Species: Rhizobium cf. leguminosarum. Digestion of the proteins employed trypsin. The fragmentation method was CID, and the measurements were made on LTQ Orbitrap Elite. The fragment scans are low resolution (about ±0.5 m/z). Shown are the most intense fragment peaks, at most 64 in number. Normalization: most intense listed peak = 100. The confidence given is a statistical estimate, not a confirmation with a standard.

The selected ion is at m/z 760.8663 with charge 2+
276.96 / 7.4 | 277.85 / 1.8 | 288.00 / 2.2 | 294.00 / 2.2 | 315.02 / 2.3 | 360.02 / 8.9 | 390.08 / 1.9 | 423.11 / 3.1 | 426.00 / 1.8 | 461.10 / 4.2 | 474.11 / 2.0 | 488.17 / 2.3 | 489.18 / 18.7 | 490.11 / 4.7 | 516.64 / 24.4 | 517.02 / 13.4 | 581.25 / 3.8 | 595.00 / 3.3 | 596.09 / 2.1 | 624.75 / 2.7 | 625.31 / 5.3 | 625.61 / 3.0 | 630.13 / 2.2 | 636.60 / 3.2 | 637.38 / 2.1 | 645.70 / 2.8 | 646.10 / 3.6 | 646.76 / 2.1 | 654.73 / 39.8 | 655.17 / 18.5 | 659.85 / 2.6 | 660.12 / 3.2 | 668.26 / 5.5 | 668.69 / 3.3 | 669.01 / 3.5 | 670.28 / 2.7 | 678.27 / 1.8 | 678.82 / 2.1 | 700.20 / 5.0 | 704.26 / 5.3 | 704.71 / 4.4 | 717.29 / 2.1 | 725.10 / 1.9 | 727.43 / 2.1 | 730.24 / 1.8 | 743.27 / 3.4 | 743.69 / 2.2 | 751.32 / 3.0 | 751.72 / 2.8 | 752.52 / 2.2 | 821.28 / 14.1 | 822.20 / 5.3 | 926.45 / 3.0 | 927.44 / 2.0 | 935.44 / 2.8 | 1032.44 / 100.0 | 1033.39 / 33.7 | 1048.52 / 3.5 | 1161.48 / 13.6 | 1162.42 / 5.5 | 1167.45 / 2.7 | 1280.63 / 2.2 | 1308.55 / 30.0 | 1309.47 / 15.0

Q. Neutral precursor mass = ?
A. That works out to 1519.718 Da: (m/z − 1.00728) × 2.

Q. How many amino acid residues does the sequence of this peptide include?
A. The peptide has 13 residues.

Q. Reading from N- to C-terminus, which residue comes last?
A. K, lysine.

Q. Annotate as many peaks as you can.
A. y9 (1032.44), y11++ (654.73), y9 iso1 (1033.39), y11 (1308.55), y9++ (516.64), b4 (489.18), y11 iso1 (1309.47), y7 (821.28), y10 (1161.48), b3 (360.02), y10 iso1 (1162.42), y12++ (704.26), y7 iso1 (822.20), b6 (700.20), b4 iso1 (490.11), y10++ (581.25), y3 (423.11), b8 (926.45), y8 (935.44), y2 (294.00), b8 iso1 (927.44)

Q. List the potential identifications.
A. IVFEPNPEGDEFK
Est. probability: 0.99

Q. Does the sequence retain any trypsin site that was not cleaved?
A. There are none.

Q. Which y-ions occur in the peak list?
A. y2, y3, y7, y8, y9, y10, y11 and y12.